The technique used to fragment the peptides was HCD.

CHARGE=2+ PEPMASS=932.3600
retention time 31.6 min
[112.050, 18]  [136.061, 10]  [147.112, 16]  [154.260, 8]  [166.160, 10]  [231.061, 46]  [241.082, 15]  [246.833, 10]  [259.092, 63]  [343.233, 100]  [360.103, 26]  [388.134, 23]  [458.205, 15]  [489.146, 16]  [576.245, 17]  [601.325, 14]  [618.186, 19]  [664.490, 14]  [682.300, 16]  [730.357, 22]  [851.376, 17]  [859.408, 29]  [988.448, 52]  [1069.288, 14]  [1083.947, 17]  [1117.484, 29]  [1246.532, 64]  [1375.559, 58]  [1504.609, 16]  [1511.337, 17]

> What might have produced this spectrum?
DDEEEEEEEEEEPVK
Reliability: 99%
Close rivals: nothing close

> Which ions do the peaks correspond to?
147.112 y1, 343.233 y3, 601.325 y5, 730.357 y6, 859.408 y7, 988.448 y8, 1117.484 y9, 1246.532 y10, 1375.559 y11, 1504.609 y12, 231.061 b2, 360.103 b3, 489.146 b4, 618.186 b5, 241.082 int EE-H2O, 259.092 int EE, 388.134 int EEE